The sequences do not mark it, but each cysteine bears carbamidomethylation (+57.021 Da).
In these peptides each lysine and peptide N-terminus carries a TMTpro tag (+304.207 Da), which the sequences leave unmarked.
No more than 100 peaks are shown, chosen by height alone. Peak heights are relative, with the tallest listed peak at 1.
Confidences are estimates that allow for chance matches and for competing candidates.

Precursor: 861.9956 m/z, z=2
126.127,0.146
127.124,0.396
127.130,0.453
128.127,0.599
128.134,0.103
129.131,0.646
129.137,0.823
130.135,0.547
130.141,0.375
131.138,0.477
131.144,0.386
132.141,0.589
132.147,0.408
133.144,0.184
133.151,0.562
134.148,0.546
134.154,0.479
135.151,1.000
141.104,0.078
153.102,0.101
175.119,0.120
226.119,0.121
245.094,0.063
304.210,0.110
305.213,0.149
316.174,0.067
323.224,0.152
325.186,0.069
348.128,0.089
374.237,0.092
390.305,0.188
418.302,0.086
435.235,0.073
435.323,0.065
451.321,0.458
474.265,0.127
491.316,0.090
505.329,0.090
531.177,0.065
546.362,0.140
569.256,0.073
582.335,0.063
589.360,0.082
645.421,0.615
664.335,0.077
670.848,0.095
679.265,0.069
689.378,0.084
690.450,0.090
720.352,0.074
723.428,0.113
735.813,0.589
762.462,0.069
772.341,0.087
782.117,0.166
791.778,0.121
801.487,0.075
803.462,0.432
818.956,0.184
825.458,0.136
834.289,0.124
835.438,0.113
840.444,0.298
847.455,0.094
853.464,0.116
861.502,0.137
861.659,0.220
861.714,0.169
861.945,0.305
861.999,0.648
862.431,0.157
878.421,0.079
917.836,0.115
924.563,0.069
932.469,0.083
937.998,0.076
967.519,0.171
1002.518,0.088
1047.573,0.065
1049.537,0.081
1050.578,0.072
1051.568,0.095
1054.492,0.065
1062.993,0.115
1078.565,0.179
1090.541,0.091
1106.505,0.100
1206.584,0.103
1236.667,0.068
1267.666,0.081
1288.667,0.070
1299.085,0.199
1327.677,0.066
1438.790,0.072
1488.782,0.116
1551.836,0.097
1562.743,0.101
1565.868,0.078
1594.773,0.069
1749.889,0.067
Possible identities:
#1 LQCFPQPPK	95%
Mods: only the fixed ones
Precursor mass error: -1.0 ppm
Cleavages seen: 5 of 8
Measured neutral mass: 1721.977 Da
Residues the ladder does not order: C3-F4, P5-Q6
Peaks accounted for: reporter at 126.127 | reporter at 127.124 | reporter at 127.130 | reporter at 128.127 | reporter at 128.134 | reporter at 129.131 | reporter at 129.137 | reporter at 130.135 | reporter at 130.141 | reporter at 131.138 | reporter at 131.144 | reporter at 132.141 | reporter at 132.147 | reporter at 133.144 | reporter at 133.151 | reporter at 134.148 | reporter at 134.154 | reporter at 135.151 | intact tag at 305.213 | a1 at 390.305 | b1 at 418.302 | y1 at 451.321 | b2 at 546.362 | y3 at 645.421 | a4 at 825.458 | b4-H2O at 835.438 | b4 at 853.464 | precursor^2 at 861.999 | a6 at 1050.578 | b6 at 1078.565 | y8-NH3 at 1288.667

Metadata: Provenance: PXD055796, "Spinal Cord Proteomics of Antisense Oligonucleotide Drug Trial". The sample was sourced from Homo sapiens. Sample conditions: run type: fraction series; material: spinal cord tissue; extract: high-pH reversed-phase peptide fraction; fraction: 23. Peptides were generated by digestion with trypsin. Fragmentation was carried out by HCD, with Orbitrap Astral as the instrument.